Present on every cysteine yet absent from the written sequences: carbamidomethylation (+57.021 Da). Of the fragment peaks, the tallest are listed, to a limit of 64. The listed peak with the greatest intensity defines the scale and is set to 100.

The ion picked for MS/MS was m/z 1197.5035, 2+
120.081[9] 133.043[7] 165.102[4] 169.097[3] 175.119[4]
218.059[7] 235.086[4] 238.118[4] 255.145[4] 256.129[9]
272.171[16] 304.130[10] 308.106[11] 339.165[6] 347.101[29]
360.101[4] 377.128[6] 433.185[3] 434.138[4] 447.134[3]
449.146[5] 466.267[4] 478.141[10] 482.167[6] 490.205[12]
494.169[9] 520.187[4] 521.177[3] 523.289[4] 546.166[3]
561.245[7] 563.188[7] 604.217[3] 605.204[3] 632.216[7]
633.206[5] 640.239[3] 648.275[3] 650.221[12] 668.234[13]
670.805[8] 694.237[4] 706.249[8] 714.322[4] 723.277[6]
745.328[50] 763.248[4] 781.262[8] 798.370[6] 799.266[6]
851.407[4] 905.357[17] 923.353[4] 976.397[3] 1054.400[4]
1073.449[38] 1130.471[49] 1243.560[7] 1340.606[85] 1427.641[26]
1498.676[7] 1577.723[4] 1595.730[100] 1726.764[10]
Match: unassigned

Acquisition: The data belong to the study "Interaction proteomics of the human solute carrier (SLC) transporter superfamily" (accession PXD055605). The sample derives from Homo sapiens. Conditions of this sample: strain: HEK 293 Jump In T-REx; material: cells; genotype: overexpression of strep-HA-tagged SLC15A3; treatment: doxycycline induction; dose: 1 µg/mL doxycycline; time: 24 h induction; medium: high-glucose DMEM with 10% FBS; extract: StrepTactin affinity purification. enzyme=trypsin. The instrument in this experiment was Q Exactive; ions were fragmented by HCD.